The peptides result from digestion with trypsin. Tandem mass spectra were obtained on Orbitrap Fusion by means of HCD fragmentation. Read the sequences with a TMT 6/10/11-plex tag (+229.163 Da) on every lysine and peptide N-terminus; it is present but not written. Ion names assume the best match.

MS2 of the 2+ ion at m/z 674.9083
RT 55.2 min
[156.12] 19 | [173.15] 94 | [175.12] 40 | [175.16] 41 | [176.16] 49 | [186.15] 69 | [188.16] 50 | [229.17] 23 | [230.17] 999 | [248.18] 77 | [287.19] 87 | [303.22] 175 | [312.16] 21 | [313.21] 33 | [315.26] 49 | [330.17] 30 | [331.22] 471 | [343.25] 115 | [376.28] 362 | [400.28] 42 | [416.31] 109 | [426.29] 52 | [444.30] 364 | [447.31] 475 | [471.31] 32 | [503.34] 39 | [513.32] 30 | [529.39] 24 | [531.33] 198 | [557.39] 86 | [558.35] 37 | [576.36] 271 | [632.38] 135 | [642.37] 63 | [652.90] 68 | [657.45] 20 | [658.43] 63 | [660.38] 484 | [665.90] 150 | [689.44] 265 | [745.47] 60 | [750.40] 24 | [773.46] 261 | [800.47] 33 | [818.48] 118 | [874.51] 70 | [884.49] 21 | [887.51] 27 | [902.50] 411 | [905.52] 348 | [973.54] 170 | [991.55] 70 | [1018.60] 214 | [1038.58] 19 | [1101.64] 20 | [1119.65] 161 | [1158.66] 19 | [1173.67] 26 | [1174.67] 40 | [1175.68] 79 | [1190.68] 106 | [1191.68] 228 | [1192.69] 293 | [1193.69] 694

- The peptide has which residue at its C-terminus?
  Lysine, symbol K.

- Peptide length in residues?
  Peptide length = 8 residues.

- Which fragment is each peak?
  376.28 → y1 +K
447.31 → y2 +A
576.36 → y3 +E
689.44 → y4 +L
818.48 → y5 +E
905.52 → y6 +S
1018.60 → y7 +L
331.22 → b1 +T
444.30 → b2 +L
531.33 → b3 +S
660.38 → b4 +E
773.46 → b5 +L
902.50 → b6 +E
973.54 → b7 +A
558.35 → y3-H2O
800.47 → y5-H2O
887.51 → y6-H2O
426.29 → b2-H2O
513.32 → b3-H2O
642.37 → b4-H2O
884.49 → b6-H2O
303.22 → a1
416.31 → a2
503.34 → a3
632.38 → a4
745.47 → a5
874.51 → a6
665.90 → parent-H2O²⁺
312.16 → LSE-H2O internal
330.17 → LSE internal
230.17 → intact tag

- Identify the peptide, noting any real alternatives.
  TLSELEAK (confidence 99%)

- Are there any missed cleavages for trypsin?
  None were missed.